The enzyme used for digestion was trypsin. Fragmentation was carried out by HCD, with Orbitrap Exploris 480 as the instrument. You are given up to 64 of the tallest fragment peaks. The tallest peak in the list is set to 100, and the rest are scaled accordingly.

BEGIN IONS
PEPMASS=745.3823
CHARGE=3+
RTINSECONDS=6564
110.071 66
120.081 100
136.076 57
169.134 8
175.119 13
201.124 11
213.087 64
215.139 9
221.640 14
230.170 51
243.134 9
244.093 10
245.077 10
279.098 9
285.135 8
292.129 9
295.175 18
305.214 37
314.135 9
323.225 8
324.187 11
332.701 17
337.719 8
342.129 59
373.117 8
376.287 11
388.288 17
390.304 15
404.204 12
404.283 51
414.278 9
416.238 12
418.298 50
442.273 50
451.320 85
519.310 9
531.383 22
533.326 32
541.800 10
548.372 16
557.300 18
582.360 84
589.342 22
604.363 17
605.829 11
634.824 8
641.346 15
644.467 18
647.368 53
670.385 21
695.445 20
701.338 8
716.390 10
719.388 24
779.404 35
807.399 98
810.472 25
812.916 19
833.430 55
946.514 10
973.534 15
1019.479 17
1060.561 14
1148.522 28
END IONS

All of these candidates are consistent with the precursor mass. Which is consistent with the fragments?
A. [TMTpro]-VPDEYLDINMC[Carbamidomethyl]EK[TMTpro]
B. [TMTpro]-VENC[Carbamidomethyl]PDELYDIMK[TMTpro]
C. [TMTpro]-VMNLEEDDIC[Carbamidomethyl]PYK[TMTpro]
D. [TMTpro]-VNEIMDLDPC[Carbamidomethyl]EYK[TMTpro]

[TMTpro]-VENC[Carbamidomethyl]PDELYDIMK[TMTpro] (B). The number of matched b and y ions is 2 for A, 11 for B, 2 for C and 3 for D.

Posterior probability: 0.99
Peak labels: Y immonium (136.076), cleaved tag (305.214), int PDE (342.129), int C[Carbamidomethyl]PD (373.117), a1 (376.287), b1 (404.283), y1 (451.320), b2 (533.326), y2 (582.360), b3 (647.368), y3 (695.445), a4 (779.404), b4 (807.399), y4 (810.472), y5 (973.534), b6 (1019.479), b7 (1148.522)